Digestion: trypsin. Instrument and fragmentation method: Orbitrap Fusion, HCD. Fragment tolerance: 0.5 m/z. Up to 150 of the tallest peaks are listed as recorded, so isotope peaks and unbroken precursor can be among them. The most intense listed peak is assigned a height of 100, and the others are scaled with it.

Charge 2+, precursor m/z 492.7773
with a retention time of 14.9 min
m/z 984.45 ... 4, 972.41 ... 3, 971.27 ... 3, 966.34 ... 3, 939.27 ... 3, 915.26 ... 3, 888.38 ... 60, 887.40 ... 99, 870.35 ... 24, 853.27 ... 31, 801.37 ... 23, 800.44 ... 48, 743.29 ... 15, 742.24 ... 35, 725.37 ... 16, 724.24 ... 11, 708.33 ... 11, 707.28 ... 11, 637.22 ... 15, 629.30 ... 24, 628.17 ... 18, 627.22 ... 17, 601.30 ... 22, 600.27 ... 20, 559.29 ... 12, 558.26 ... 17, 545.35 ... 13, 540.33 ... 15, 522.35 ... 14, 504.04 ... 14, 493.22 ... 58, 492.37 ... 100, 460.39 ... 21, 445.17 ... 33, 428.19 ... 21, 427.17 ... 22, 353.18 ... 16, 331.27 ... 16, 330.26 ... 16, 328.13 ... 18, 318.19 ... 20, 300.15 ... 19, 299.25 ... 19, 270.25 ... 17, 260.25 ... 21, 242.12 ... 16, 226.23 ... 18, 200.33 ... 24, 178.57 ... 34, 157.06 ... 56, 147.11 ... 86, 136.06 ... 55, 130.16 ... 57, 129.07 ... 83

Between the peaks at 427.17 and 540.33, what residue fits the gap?
The difference is 113.16, which corresponds to leucine or isoleucine (L/I), residue mass 113.08.

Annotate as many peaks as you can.
129.07 → y1-H2O
147.11 → y1
157.06 → a2
242.12 → b3
260.25 → y2
328.13 → a4
427.17 → b5
445.17 → y4
522.35 → b6-H2O
540.33 → b6
558.26 → y5
629.30 → y6
637.22 → b7-NH3
707.28 → b8-H2O
725.37 → b8
800.44 → y8
801.37 → y8 M+1
870.35 → y9-NH3
887.40 → y9
888.38 → y9 M+1

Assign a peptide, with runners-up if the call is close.
PSGNALNALK
P(correct): 0.99
Lower-ranked matches: -